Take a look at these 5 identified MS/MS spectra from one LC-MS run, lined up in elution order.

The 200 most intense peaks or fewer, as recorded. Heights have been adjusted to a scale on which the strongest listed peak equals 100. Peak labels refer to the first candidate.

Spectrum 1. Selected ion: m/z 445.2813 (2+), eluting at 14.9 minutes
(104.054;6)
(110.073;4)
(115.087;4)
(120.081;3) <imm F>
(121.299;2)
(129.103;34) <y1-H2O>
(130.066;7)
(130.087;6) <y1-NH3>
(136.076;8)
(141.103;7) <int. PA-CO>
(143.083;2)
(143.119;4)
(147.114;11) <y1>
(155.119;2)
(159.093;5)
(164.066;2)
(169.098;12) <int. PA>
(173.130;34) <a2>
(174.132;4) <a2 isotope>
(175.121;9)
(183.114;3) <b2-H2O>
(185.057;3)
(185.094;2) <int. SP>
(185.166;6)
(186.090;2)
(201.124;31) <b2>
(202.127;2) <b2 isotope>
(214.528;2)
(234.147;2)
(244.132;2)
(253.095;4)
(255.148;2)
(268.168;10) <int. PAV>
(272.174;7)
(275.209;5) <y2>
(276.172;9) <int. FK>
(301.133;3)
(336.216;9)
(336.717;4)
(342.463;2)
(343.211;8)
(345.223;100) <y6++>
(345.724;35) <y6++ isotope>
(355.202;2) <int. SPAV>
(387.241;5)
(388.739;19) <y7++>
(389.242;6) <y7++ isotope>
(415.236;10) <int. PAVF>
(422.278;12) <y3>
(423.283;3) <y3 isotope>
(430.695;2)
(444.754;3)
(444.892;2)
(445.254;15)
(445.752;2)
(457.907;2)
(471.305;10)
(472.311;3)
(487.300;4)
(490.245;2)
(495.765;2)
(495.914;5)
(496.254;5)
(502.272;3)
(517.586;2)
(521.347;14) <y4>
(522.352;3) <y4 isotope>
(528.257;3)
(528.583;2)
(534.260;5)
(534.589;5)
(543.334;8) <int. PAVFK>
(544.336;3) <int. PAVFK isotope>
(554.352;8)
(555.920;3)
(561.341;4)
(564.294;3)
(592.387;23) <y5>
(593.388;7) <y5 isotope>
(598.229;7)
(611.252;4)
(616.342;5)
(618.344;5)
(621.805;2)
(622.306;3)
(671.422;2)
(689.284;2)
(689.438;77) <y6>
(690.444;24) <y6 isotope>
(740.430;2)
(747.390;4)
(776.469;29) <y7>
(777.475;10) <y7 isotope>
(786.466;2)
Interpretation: ISPAVFKK (very high)
Modifications: none
Theoretical neutral mass: 888.5433 Da
Intensity explained: 69%
Order not shown by the fragments: none

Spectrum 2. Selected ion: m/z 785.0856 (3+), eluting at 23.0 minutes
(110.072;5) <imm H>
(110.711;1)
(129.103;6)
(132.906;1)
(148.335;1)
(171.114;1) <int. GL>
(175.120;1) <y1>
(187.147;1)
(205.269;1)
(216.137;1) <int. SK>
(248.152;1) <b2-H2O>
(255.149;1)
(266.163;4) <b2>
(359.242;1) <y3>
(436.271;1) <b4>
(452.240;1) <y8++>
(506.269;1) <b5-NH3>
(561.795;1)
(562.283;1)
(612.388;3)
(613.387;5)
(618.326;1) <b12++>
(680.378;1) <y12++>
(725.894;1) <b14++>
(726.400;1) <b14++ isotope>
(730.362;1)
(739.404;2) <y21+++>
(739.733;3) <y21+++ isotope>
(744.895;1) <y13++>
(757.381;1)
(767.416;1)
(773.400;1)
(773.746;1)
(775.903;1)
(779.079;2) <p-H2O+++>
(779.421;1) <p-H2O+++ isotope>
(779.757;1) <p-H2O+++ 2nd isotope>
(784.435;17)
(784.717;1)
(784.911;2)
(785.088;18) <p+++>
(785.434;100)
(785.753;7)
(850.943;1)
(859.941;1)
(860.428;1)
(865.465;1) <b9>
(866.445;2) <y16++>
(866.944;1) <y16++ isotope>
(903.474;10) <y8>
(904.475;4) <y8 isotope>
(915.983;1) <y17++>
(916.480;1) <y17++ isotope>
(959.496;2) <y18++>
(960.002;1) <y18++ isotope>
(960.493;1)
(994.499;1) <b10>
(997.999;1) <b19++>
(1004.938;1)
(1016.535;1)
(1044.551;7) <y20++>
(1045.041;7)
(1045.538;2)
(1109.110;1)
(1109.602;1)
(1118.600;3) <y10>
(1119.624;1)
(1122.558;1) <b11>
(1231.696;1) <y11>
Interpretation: HKGLSVGADEQISKPQFGDLAR (very high)
Modifications: none
Theoretical neutral mass: 2352.2186 Da
Intensity explained: 34%
Order not shown by the fragments: G3-L4, G7-D9, S13-K14, P15-D19, L20-A21

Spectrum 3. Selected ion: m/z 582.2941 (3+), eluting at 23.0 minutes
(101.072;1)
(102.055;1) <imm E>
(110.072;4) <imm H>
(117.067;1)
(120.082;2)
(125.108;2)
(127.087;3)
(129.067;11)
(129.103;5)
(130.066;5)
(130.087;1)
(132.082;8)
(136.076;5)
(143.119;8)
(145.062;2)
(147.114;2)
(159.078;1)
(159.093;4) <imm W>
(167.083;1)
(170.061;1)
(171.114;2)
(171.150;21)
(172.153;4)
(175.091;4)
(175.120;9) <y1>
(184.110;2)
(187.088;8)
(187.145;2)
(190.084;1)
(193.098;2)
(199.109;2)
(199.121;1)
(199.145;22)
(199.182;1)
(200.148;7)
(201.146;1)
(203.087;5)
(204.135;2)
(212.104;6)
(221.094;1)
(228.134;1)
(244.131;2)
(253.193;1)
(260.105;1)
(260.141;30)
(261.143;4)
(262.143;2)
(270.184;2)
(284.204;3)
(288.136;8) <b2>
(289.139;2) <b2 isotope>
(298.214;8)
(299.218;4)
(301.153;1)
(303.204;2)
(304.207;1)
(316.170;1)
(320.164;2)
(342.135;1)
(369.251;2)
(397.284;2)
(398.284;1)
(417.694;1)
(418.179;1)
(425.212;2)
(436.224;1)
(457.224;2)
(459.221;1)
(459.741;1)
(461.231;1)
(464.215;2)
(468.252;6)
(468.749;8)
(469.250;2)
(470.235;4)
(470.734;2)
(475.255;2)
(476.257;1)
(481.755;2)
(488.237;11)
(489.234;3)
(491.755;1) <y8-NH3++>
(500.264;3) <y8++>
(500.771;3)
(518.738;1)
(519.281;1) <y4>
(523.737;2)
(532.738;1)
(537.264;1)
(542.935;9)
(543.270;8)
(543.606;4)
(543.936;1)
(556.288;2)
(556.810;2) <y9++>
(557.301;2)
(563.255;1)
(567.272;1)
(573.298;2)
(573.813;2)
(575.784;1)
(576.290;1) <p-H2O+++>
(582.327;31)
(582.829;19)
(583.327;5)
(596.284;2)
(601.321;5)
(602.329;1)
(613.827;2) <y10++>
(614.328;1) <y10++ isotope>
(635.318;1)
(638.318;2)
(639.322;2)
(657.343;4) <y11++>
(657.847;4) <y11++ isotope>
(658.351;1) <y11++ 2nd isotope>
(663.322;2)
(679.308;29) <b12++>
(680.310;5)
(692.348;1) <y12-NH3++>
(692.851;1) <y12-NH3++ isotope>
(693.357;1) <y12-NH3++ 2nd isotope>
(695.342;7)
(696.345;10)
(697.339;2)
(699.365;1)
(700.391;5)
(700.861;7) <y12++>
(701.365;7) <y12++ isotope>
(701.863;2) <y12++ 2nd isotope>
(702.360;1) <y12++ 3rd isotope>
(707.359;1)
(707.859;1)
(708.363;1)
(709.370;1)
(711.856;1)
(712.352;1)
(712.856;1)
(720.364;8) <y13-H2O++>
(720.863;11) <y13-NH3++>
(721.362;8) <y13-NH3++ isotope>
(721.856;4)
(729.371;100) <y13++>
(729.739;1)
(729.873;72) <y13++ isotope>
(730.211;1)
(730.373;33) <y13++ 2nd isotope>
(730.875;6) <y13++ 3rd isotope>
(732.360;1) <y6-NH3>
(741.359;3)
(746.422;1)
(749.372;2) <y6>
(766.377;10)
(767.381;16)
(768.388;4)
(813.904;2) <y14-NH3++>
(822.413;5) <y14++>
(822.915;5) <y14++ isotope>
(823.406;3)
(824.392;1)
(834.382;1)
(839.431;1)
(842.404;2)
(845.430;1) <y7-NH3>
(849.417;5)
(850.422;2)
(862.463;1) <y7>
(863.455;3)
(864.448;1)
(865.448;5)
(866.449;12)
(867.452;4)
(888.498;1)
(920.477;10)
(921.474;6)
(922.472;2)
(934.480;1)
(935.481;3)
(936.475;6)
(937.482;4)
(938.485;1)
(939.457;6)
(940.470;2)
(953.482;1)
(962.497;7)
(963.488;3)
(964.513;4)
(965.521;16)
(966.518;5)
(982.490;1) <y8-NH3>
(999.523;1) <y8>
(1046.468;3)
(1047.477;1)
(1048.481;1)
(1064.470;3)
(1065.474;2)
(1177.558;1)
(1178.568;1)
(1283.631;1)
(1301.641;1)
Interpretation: TWGSSNLHLTEMGRR (very high)
Modifications: none
Theoretical neutral mass: 1743.8475 Da
Intensity explained: 37%
Order not shown by the fragments: T10-E11, G13-R14
Probably co-isolated: VVVVAGYGDVGK [z=2] - y1 147.11, b2 199.15, y2 204.14, b3 298.21, y3 303.20, b4 397.28, y5 475.26, y6 638.32, y7 695.34, y8 766.38, y9 865.45, y10 964.51

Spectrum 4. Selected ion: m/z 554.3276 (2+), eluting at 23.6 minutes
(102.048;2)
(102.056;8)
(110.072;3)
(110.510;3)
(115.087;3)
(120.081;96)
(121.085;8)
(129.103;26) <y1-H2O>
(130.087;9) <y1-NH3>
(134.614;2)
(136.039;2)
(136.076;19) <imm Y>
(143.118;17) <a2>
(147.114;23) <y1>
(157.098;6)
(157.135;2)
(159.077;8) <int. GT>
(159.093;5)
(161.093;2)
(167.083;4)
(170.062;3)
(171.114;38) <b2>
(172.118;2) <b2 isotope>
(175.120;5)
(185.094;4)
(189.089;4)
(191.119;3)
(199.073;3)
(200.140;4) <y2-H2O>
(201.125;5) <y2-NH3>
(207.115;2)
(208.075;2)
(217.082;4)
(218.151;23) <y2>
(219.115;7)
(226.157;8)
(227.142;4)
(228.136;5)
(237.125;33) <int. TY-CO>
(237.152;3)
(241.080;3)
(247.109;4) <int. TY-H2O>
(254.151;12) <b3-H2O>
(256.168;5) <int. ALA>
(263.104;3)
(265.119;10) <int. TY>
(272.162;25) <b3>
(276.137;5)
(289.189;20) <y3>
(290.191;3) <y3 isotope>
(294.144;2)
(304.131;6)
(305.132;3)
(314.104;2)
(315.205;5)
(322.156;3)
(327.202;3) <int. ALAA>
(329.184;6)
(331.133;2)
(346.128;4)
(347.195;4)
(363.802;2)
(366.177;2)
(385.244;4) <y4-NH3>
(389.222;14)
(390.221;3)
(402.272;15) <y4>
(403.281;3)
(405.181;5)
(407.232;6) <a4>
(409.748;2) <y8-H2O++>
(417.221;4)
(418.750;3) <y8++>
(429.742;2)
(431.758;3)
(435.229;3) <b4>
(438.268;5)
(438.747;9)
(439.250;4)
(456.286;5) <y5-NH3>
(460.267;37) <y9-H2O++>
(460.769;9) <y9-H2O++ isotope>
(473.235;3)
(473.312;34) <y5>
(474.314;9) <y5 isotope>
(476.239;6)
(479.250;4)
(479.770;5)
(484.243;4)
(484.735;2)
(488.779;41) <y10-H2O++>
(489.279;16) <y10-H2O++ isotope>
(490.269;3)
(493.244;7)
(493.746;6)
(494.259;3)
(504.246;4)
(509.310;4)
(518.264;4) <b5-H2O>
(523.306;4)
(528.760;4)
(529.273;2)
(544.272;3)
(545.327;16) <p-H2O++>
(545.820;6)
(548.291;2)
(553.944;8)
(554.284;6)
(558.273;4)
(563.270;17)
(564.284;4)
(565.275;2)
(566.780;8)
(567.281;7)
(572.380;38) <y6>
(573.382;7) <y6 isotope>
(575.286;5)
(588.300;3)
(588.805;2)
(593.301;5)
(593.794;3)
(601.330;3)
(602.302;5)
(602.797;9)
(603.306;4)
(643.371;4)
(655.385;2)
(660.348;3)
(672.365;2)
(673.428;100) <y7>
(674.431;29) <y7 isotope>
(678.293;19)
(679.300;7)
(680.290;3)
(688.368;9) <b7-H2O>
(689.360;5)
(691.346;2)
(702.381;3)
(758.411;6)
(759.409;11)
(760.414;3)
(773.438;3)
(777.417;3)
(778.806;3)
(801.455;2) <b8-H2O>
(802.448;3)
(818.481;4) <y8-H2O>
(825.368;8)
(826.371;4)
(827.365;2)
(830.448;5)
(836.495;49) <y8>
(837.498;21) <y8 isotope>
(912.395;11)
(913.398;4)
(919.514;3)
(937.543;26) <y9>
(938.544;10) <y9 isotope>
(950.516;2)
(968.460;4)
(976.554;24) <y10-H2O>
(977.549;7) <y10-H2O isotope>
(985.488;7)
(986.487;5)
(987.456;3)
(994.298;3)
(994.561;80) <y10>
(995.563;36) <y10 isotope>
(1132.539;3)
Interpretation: IGTYTVALAAK (very high)
Modifications: none
Theoretical neutral mass: 1106.6336 Da
Intensity explained: 60%
Order not shown by the fragments: none
Probably co-isolated: LKHFENSEFAPSFDSEEAK [z=4] - y3 347.20, y4 476.24, y5 563.27, y7 825.37, y8 912.40

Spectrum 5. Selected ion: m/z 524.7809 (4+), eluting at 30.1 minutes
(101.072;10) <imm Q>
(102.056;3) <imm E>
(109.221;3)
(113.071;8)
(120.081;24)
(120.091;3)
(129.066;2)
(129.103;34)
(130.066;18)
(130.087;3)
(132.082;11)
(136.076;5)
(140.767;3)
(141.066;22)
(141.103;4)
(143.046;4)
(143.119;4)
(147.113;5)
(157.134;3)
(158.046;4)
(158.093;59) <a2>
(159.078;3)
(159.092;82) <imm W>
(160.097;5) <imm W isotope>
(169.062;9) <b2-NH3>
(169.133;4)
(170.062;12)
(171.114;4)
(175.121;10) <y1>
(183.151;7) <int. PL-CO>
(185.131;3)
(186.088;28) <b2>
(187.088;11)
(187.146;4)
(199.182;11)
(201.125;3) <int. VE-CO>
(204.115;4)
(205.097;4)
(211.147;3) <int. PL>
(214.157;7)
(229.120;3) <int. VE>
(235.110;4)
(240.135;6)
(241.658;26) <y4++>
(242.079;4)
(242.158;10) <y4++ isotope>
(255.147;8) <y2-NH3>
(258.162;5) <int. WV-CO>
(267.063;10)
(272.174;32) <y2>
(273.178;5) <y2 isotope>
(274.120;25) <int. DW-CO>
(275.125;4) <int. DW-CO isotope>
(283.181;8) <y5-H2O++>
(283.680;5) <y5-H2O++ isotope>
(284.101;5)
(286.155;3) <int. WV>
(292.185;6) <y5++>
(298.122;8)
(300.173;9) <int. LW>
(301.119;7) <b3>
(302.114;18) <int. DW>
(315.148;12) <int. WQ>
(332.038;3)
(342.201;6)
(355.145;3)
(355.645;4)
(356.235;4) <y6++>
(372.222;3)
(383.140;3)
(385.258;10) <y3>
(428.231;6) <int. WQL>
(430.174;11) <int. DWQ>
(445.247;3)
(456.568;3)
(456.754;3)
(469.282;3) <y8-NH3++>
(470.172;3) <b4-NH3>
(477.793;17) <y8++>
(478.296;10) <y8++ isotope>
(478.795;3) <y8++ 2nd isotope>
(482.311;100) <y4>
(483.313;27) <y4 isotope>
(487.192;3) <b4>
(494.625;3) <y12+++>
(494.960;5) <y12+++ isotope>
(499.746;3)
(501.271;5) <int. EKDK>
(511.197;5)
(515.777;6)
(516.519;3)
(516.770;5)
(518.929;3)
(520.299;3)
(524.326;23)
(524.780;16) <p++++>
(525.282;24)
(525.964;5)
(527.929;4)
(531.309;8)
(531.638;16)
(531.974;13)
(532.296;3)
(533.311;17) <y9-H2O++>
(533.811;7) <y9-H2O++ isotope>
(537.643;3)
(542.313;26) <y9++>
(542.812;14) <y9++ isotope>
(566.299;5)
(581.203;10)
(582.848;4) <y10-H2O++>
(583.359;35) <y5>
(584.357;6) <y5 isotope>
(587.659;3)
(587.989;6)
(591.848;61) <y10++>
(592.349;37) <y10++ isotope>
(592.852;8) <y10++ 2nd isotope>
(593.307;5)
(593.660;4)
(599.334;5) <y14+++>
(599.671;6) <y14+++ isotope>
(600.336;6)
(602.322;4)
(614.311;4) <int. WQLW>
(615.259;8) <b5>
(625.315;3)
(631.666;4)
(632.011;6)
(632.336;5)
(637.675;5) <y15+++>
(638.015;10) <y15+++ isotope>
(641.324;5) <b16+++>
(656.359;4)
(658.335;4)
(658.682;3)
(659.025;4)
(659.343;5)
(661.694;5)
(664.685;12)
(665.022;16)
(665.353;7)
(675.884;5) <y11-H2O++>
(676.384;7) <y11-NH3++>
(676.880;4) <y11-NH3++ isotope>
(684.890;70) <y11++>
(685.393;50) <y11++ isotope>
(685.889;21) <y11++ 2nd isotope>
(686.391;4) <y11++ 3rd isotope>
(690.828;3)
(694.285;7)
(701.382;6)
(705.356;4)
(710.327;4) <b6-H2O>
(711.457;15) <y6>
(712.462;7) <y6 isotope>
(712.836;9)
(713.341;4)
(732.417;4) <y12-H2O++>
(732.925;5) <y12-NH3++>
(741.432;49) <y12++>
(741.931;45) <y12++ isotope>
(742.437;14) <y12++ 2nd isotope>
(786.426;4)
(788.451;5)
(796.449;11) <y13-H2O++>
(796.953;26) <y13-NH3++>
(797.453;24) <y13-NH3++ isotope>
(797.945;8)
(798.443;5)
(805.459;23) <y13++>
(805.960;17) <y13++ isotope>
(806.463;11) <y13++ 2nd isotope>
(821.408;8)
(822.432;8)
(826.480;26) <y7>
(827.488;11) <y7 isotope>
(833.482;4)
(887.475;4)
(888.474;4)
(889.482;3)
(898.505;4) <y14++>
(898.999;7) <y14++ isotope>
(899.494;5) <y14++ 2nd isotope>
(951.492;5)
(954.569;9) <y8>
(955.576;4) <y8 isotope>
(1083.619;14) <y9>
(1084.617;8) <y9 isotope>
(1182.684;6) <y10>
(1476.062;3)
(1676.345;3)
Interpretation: NADWQLWVEKDKTPLPR (very high)
Modifications: none
Theoretical neutral mass: 2095.0851 Da
Intensity explained: 69%
Order not shown by the fragments: N1-A2

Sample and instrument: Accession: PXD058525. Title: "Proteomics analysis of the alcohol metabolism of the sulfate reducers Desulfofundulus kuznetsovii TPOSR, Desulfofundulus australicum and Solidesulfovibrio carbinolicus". Conditions of this sample: material: cells; genotype: wild type; treatment: electron donor: methanol; dose: 20 mM; medium: sulfate basal medium with cobalt and vitamin B12; time: mid-exponential phase. Enzyme used for proteolysis: trypsin. Fragmentation by HCD; spectra measured on Orbitrap Exploris 480.